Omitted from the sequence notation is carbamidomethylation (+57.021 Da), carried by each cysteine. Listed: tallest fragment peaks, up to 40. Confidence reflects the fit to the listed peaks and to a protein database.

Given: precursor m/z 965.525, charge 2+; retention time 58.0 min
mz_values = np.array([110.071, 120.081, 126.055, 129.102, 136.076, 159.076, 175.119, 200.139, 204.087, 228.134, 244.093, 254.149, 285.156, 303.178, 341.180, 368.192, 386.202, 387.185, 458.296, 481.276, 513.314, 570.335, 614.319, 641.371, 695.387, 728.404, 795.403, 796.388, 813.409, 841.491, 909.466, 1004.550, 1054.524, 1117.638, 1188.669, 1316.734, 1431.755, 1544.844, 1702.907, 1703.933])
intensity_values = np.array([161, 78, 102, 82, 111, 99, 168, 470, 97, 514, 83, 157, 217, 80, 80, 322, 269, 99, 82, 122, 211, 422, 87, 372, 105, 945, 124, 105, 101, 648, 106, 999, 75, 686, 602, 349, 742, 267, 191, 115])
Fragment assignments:
y9: 1004.550
y7: 728.404
y13: 1431.755
y10: 1117.638
y8: 841.491
y11: 1188.669
b2: 228.134
a2: 200.139
y5: 570.335
y6: 641.371
y12: 1316.734
b4-H2O: 368.192
b4: 386.202
y14: 1544.844
b3: 285.156
y4: 513.314
y16: 1702.907
y1: 175.119
b8-H2O: 795.403
b5-H2O: 481.276
Y immonium: 136.076
b9-NH3: 909.466
b8-NH3: 796.388
b8: 813.409
int(GT): 159.076
int(GTID): 387.185
b6: 614.319
int(DQ): 244.093
y2: 303.178
Best candidate: NLGTIDQALYLSAGPIQR [0.99]
Modified residues: none
Molecular formula: C85H140N24O27
Calculated mass: 1929.0320 Da
Protein's organism: Brassica napus
Observed mass: 1929.035 Da

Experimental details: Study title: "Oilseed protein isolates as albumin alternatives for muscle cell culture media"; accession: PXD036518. The sample: organism: Brassica napus; material: rapeseed protein isolate; extract: alkaline extraction, acid precipitation, soluble at pH 7.2, ultrafiltration 3 kDa. Digest: trypsin. Precursors were fragmented using HCD; instrument: Orbitrap Exploris 480.